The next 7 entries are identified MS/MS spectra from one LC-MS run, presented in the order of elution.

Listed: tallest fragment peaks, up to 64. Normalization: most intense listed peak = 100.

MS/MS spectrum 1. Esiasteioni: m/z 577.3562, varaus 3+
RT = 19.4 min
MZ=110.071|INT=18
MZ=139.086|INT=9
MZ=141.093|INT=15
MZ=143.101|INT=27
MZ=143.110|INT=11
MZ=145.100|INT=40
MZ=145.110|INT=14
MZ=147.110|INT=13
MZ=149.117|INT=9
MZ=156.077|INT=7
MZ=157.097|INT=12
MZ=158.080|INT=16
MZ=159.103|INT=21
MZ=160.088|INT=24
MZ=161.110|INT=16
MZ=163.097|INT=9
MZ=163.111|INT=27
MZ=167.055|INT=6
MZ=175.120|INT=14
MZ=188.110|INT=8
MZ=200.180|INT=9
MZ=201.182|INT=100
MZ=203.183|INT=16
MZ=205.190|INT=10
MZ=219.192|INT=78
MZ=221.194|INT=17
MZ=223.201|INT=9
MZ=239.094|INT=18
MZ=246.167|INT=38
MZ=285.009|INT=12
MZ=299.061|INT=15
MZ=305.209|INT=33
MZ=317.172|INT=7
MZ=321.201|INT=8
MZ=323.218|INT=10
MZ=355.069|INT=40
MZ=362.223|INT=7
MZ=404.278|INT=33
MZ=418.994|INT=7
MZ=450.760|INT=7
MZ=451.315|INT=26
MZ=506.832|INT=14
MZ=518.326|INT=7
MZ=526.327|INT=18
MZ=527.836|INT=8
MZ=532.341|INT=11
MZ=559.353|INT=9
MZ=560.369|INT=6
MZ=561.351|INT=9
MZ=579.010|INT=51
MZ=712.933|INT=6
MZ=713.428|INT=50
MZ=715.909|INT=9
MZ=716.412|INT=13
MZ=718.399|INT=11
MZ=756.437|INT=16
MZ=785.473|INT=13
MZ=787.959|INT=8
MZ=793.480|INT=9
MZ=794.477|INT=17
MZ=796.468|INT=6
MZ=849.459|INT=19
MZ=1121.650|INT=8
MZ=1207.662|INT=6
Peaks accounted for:
ion	m/z
y1 +K[iTRAQ8plex]	451.315
y3 2+ +K[iTRAQ8plex]E	506.832
b1 +[iTRAQ8plex]-V	404.278
b2 +Q	532.341
b4 +AD	718.399
cleaved tag	305.209
Call: [iTRAQ8plex]-VQADK[iTRAQ8plex]EK[iTRAQ8plex] - 90%
Calculated mass: 1729.0502 Da
Error: -2.0 ppm

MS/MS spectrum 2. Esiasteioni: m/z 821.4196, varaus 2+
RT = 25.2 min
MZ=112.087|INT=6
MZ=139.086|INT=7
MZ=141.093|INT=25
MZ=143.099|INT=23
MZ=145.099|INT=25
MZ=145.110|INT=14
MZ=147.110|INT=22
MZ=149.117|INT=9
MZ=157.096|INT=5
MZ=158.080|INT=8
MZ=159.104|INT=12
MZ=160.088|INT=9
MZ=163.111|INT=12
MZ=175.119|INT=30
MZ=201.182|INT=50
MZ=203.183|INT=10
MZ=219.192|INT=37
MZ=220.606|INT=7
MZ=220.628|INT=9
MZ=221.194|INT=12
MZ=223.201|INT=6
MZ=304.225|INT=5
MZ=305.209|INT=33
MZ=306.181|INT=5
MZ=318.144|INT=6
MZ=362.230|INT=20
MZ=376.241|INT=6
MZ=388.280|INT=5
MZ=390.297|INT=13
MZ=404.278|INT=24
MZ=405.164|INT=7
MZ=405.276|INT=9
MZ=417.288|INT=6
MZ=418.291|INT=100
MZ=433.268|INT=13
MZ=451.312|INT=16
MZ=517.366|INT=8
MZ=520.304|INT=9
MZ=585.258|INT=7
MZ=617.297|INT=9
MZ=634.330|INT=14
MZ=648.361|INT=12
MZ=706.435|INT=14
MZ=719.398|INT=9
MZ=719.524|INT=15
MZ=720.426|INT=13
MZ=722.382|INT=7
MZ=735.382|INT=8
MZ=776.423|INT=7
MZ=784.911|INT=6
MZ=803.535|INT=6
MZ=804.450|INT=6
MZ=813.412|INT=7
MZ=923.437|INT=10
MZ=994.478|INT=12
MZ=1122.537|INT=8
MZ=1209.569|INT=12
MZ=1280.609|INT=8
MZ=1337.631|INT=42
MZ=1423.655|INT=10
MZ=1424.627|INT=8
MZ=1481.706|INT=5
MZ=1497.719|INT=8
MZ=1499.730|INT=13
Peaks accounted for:
ion	m/z
y1 +R	175.119
y6	634.330
y7 +T	735.382
y9 +GM	923.437
y10 +A	994.478
y11 +Q	1122.537
y12 +S	1209.569
y13 +A	1280.609
b1 +[iTRAQ8plex]-G	362.230
b2 +A	433.268
b3 +S	520.304
b4 +Q	648.361
b5 +A	719.398
b6 +G	776.423
y6-NH3	617.297
a2	405.276
int(PYG)	318.144
Imm-R-NH3	112.087
Call: [iTRAQ8plex]-GASQAGMTPYGAAR - 99%
Calculated mass: 1640.8247 Da
Error: -0.1 ppm

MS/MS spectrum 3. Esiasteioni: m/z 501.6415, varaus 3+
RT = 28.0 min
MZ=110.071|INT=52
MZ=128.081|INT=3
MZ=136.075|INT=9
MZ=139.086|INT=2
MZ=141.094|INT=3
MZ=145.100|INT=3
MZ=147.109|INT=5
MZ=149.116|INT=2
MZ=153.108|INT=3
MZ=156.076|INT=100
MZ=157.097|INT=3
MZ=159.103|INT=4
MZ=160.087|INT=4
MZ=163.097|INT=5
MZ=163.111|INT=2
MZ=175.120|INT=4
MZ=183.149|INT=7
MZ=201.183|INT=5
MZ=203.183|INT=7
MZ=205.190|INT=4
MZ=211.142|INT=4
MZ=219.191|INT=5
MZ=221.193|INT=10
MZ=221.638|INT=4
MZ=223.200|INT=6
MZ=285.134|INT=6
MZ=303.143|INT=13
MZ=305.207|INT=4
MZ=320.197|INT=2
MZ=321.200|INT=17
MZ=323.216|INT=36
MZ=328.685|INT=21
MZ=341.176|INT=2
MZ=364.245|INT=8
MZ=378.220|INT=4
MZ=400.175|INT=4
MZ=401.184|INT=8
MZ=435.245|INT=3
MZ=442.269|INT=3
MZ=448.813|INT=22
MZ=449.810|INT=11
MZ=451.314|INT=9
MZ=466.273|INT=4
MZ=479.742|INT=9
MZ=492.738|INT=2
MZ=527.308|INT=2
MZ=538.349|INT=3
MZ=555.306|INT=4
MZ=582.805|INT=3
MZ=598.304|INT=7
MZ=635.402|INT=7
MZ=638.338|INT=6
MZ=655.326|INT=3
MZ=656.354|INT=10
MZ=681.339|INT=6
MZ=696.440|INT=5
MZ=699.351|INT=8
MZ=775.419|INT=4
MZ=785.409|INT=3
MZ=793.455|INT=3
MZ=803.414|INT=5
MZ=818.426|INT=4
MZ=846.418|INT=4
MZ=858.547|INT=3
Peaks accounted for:
ion	m/z
y1 +K[iTRAQ8plex]	451.314
y2 +S	538.349
y3 +P	635.402
b1 +[iTRAQ8plex]-H	442.269
b1 2+	221.638
b3 +VD	656.354
b3 2+	328.685
b4 2+ +V	378.220
Imm-H	110.071
Call: [iTRAQ8plex]-HVDVIPSK[iTRAQ8plex] - 98%
Calculated mass: 1501.9078 Da
Error: -3.4 ppm

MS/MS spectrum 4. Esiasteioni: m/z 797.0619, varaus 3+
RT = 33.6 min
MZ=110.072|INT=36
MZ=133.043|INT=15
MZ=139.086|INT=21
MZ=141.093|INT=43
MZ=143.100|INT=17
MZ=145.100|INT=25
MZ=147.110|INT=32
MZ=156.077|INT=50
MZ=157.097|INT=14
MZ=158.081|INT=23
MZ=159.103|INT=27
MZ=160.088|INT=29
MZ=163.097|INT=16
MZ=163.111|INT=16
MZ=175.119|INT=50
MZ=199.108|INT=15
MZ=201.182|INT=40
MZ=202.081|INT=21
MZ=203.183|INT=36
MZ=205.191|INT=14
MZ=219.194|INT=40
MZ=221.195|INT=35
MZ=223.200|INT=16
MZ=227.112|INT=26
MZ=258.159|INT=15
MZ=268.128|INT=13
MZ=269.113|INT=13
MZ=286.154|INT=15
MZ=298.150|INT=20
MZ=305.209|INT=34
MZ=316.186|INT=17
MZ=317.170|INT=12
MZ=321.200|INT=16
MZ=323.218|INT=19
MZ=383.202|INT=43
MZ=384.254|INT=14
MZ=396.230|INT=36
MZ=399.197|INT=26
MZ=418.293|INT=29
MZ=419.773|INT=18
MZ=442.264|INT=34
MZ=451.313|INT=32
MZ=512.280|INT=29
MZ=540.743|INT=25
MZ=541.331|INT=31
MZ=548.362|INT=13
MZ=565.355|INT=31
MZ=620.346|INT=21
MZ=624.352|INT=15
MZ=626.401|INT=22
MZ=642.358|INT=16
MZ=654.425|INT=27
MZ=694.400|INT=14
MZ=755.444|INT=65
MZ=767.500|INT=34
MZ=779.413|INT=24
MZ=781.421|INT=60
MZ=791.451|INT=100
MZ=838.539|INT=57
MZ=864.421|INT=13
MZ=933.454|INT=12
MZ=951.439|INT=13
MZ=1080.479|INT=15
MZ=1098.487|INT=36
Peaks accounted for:
ion	m/z
y1 +K[iTRAQ8plex]	451.313
y3 +GG	565.355
y4 +E	694.400
y5 +P	791.451
y5 2+	396.230
b3 +[iTRAQ8plex]-SDI	620.346
b5 +ED	864.421
b6 +S	951.439
b7 +M[Oxidation]	1098.487
b7-H2O	1080.479
Imm-C(cam)	133.043
cleaved tag	305.209
Call: [iTRAQ8plex]-SDIEDSM[Oxidation]IC[Carbamidomethyl]AGVPEGGK[iTRAQ8plex] - 99%
Calculated mass: 2388.1762 Da
Error: -5.2 ppm

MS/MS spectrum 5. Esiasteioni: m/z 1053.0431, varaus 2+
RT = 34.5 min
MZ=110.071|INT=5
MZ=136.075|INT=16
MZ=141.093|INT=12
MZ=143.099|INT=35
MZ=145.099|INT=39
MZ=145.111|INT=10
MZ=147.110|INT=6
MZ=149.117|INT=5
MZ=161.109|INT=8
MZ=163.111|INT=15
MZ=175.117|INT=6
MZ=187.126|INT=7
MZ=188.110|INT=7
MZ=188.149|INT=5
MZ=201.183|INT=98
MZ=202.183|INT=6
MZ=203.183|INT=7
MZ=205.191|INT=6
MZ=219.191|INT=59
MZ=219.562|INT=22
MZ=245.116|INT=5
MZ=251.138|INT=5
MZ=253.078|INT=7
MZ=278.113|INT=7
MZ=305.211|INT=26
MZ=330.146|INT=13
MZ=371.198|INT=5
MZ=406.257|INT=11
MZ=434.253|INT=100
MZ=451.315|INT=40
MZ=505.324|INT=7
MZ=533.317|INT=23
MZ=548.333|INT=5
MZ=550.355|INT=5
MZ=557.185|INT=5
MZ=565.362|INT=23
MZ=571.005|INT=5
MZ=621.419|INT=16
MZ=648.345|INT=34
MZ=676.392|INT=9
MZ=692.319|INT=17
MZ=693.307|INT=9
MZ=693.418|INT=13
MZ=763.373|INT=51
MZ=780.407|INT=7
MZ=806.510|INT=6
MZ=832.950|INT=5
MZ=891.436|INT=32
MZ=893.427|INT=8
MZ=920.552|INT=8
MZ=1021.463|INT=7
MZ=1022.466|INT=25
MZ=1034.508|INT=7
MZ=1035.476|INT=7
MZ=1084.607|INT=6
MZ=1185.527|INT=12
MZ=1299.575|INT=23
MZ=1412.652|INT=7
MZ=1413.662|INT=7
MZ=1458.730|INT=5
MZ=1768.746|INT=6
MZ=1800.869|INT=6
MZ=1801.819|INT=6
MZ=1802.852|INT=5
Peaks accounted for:
ion	m/z
y1 +K[iTRAQ8plex]	451.315
y2 +N	565.362
y3 +Q	693.418
y4 +I	806.510
y5 +N	920.552
b1 +[iTRAQ8plex]-E	434.253
b2 +V	533.317
b3 +D	648.345
b4 +D	763.373
b5 +Q	891.436
b6 +M	1022.466
b7 +Y	1185.527
b8 +N	1299.575
b9 +I	1412.652
y2-NH3	548.333
y3-NH3	676.392
a1	406.257
a2	505.324
int(YN)	278.113
Imm-Y	136.075
cleaved tag	305.211
b9 M+1	1413.662
Call: [iTRAQ8plex]-EVDDQMYNIQNK[iTRAQ8plex] - 99%
Calculated mass: 2104.0720 Da
Error: -0.2 ppm

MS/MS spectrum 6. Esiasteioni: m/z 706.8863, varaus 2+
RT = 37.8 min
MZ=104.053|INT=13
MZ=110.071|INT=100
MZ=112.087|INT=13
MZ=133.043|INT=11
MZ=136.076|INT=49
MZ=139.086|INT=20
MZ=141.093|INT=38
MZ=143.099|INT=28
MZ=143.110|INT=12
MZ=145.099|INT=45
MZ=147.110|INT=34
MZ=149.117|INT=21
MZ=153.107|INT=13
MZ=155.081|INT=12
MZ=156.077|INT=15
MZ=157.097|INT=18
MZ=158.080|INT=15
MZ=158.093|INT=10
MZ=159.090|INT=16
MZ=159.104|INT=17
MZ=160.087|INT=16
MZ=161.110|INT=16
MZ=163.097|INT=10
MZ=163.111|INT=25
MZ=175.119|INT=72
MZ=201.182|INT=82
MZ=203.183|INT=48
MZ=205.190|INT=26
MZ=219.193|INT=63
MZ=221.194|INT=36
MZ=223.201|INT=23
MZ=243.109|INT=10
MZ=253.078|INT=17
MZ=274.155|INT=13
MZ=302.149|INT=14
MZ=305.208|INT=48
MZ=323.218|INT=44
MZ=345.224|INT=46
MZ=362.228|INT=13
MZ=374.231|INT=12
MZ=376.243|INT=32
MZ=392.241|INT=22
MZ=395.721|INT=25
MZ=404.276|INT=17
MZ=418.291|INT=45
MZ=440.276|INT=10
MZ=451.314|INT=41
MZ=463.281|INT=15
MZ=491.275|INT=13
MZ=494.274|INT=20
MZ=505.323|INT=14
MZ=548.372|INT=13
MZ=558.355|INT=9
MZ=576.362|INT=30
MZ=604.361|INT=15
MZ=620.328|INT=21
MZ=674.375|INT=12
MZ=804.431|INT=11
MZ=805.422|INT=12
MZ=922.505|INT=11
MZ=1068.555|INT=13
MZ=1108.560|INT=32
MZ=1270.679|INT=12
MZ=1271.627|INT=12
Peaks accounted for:
ion	m/z
y1 +R	175.119
y3 +IG	345.224
y8	922.505
b1 +[iTRAQ8plex]-G	362.228
b2 +E	491.275
b3 +L	604.361
b7	1068.555
y1-NH3	158.093
a2	463.281
a3	576.362
Imm-R-NH3	112.087
Imm-Y	136.076
Call: [iTRAQ8plex]-GELVSYDIGR - 98%
Calculated mass: 1411.7614 Da
Error: -2.4 ppm

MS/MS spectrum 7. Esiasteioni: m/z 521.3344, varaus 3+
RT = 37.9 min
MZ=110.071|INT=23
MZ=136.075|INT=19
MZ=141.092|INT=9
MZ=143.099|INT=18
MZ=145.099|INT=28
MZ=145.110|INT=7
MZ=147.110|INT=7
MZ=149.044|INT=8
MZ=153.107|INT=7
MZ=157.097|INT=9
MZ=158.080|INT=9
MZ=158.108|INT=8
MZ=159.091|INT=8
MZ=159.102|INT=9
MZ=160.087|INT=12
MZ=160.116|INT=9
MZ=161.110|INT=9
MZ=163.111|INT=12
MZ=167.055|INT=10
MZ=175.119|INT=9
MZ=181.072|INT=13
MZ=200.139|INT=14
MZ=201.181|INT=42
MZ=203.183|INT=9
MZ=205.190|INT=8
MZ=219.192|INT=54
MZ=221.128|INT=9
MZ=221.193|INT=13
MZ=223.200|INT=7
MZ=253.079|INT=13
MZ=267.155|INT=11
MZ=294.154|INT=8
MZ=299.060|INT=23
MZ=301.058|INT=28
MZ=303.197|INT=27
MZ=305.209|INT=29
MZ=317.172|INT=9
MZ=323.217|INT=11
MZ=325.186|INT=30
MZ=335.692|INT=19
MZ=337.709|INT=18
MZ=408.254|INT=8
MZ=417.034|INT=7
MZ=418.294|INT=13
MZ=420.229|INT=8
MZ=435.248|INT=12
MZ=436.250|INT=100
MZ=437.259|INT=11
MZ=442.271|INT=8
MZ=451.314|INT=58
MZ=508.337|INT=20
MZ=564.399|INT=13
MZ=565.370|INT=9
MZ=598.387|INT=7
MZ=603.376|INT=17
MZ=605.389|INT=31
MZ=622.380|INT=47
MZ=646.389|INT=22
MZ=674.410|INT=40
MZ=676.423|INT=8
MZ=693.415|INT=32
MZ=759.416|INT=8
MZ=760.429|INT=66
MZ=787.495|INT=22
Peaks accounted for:
ion	m/z
y1 +K[iTRAQ8plex]	451.314
y2 +G	508.337
y3 +P	605.389
y3 2+	303.197
y4 +A	676.423
b1 +[iTRAQ8plex]-I	418.294
b3 +AN	603.376
b4 +A	674.410
b5 +I	787.495
cleaved tag	305.209
Call: [iTRAQ8plex]-IANAIVAPGK[iTRAQ8plex] - 99%
Calculated mass: 1560.9813 Da
Error: +0.1 ppm

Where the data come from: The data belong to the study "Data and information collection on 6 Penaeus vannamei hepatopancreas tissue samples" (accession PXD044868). The sample was obtained from Penaeus vannamei. Recorded for this sample: material: hepatopancreas; treatment: white spot syndrome virus infection; time: 12 h post infection. Enzyme used for proteolysis: trypsin. MS instrument: Q Exactive HF.